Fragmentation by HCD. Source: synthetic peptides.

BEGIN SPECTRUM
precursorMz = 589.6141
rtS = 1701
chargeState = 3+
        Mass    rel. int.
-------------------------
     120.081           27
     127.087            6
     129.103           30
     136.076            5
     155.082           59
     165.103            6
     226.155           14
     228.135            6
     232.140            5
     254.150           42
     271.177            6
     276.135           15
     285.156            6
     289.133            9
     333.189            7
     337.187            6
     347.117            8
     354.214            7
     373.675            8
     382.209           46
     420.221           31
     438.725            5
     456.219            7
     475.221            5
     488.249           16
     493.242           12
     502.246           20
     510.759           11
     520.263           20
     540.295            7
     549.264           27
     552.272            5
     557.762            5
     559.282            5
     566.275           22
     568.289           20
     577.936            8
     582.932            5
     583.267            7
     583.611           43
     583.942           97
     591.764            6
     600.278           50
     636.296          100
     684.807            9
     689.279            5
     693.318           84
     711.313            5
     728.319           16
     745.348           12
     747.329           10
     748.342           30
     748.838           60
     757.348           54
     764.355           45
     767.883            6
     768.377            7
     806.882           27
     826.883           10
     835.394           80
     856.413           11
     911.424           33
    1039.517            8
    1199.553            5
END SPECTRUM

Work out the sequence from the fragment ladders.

Taking the precursor at m/z 589.6141 with its charge of 3+, we get a neutral mass of 1765.820 Da.

Reading the y ions from the C-terminus, with water plus a proton (19.018) as the start:
y2 232.140: +213.122 = a mass that would fit G + R, or N + V
y3 333.189: +101.049 = T
y4 420.221: +87.032 = S
y5 549.264: +129.043 = E
y6 636.296: +87.032 = S
y7 764.355: +128.059 = Q
y8 911.424: +147.069 = F
y9 1039.517: +128.093 = K
y10 1199.553: +160.036 = C(+57.02)
From the final y ion to the full peptide (MH+): 567.27 = an unread stretch

The b ladder begins at 1.007 (a proton) and is read from the N-terminus:
b2 155.082: +154.075 = a mass that would fit G + P
b3 254.150: +99.068 = V
b4 382.209: +128.059 = Q
b5 568.289: +186.080 = W
b6 728.319: +160.030 = C(+57.02)
b7 856.413: +128.094 = K

So far the sequence reads <gap 154.075>VQWC[Carbamidomethyl]KFQSEST<gap 213.122>, with masses in place of the unread parts.

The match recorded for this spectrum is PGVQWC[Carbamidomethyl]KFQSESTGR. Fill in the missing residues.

PG accounts for the 154.075 gap (calc. 154.074).
GR accounts for the 213.122 gap (calc. 213.123).
Whole peptide: calculated 1765.821 Da, measured 1765.820.

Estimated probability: 99%
Peak identities:
636.296,y(6)
583.942,precursor-NH3+++
693.318,y(11)++
835.394,y(14)++
748.838,y(12)-NH3++
155.082,b(2)
757.348,y(12)++
600.278,y(10)++
382.209,b(4)
764.355,y(7)
583.611,precursor-H2O+++
254.150,b(3)
911.424,y(8)
420.221,y(4)
748.342,y(12)-H2O++
120.081,imm(F)
806.882,y(13)++
549.264,y(5)
566.275,b(9)++
568.289,b(5)
502.246,b(8)++
520.263,y(9)++
728.319,b(6)
276.135,internal-FQ
226.155,a(3)
493.242,b(8)-H2O++
856.413,b(7)
826.883,y(14)-NH3++
747.329,y(7)-NH3
684.807,y(11)-NH3++
289.133,internal-C[Carbamidomethyl]K
347.117,internal-WC[Carbamidomethyl]
373.675,y(7)-H2O++
1039.517,y(9)
354.214,a(4)
540.295,a(5)
333.189,y(3)
456.219,y(8)++
285.156,internal-GVQ
127.087,a(2)
591.764,y(10)-NH3++
228.135,internal-VQ
557.762,b(9)-NH3++
232.140,y(2)
1199.553,y(10)